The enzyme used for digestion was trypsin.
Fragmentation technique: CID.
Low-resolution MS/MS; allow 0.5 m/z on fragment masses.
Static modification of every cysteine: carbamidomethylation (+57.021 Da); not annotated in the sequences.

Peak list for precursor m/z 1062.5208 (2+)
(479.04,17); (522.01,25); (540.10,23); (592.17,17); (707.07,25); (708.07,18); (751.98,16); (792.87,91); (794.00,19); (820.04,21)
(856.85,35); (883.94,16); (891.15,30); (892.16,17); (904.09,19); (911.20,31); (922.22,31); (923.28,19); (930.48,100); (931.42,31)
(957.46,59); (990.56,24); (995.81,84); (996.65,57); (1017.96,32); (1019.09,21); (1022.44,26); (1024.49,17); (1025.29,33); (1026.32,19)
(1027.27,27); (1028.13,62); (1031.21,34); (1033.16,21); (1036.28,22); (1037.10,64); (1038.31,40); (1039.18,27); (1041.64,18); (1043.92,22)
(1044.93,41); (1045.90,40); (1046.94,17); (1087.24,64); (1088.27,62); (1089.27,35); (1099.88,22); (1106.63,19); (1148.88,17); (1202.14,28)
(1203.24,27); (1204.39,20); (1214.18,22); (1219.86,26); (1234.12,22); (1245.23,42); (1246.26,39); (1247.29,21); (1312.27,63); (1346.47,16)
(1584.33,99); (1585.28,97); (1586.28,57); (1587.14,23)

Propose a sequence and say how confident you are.
TYFGAPDGLDPVALDLGSMGK [firm, 99%]

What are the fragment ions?
930.48 [y19++]; 1584.33 [y16+]; 1585.28 [y16+ iso1]; 792.87 [y16++]; 1087.24 [y11+]; 1037.10 [b10+]; 856.85 [y18++]; 922.22 [b9+]; 891.15 [y9+]; 1202.14 [y12+]; 707.07 [y7+]; 522.01 [b5-H2O+]; 540.10 [b5+]; 820.04 [y8+]; 904.09 [b9-H2O+]; 923.28 [b9+ iso1]; 892.16 [y9+ iso1]; 479.04 [y5+]; 592.17 [y6+]; 751.98 [b7+]

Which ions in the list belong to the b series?
b5, b7, b9 and b10.

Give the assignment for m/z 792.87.
The signal at m/z 792.87 corresponds to y16++, namely the last 16 residues (PDGLDPVALDLGSMGK), charge 2+.

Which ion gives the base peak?
The peak at m/z 930.48 belongs to y19++, i.e. the last 19 residues (FGAPDGLDPVALDLGSMGK), charge 2+.

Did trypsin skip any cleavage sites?
Zero missed sites.